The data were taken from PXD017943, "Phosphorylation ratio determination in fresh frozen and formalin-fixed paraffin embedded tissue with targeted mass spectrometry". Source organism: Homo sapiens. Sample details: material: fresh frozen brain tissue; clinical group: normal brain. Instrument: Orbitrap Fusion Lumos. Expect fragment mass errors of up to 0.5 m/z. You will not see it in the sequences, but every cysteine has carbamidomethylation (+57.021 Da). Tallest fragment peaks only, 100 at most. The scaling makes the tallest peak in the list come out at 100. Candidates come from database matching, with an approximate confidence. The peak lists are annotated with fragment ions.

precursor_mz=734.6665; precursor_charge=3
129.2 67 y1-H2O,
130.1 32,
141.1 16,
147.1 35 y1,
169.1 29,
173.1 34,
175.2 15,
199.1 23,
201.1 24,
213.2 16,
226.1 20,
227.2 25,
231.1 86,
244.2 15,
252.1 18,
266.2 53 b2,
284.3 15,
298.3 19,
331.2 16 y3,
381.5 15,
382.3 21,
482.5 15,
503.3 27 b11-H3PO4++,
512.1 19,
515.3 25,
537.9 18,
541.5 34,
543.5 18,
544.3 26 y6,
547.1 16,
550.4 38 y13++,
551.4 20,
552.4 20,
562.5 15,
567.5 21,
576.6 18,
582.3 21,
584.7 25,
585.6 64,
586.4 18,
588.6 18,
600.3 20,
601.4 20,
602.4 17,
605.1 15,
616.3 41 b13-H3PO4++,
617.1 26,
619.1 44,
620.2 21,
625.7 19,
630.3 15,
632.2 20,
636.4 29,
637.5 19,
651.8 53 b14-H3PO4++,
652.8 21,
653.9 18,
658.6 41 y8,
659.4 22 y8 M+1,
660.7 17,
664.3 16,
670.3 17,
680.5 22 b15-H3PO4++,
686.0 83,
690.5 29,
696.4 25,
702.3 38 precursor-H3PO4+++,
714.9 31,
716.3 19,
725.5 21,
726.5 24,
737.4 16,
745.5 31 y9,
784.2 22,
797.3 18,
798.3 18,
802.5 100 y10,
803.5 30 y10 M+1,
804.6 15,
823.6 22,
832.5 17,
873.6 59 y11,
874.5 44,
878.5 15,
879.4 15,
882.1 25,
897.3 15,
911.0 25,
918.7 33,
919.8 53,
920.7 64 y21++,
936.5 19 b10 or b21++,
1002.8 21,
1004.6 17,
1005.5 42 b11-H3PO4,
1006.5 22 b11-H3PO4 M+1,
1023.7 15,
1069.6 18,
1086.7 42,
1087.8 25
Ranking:
#1 KHPGGGESDAS[Phospho]PEAGSGGGGVALK: 75%
#2 KHPGGGES[Phospho]DASPEAGSGGGGVALK: 25%
Protein's organism: Homo sapiens